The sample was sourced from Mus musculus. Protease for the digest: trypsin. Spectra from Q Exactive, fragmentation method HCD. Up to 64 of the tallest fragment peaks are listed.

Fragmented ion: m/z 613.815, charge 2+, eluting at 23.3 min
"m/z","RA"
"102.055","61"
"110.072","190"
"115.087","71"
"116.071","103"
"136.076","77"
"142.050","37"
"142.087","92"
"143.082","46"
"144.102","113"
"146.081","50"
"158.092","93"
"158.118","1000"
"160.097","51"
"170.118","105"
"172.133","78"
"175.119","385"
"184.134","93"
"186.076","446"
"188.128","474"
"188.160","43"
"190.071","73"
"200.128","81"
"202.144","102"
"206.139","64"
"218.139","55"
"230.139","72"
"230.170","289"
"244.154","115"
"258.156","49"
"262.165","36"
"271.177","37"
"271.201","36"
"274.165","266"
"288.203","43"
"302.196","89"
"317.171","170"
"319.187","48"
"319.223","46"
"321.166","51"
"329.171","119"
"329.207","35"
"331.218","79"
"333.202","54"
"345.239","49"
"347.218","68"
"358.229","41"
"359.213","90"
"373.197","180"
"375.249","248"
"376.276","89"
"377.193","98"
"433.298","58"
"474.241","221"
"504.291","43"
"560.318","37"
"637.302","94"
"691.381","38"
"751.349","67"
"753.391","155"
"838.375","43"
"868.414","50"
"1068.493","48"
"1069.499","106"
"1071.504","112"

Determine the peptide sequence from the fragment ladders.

Precursor: m/z 613.815; charge: 2+; neutral mass: 1225.615 Da.

y series, read from the C-terminus, starting from water plus a proton (19.018):
y1 175.119: +156.101 = R
y2 288.203: +113.084 = L/I
y? 753.391: +465.188 = an unassigned stretch
y? 868.414: +115.023 = D
From the end of the y ladder to the whole peptide (MH+): 358.21 = E with the terminal +229.16

b-ion series, N-terminus onward, starting at 1.007 (a proton):
b1 359.213: +358.206 = E with the terminal +229.16
b2 474.241: +115.028 = D
b3 637.302: +163.061 = Y
b4 751.349: +114.047 = N
b5 838.375: +87.026 = S
Spacing between the final b ion and MH+ minus water: 370.24 = an unassigned stretch

b 838.375 plus y 288.203 differs from the neutral mass plus two protons by 101.05 = T

The peptide in the match is (+229.16)-EDYNSTLR, at 1225.614 Da by calculation. Telling L from I takes more than these masses.

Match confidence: 85%
Also possible: (+229.16)-EDYNSTIR - 15%
Annotated peaks, taking the likeliest candidate: 102.055: imm(E) | 136.076: imm(Y) | 158.092: y(1)-17 | 175.119: y(1) | 230.170: tag ion | 271.177: y(2)-17 | 288.203: y(2) | 331.218: a(1) | 359.213: b(1) | 377.193: y(6)(2+) | 474.241: b(2) | 637.302: b(3) | 751.349: b(4) | 753.391: y(6) | 838.375: b(5) | 868.414: y(7)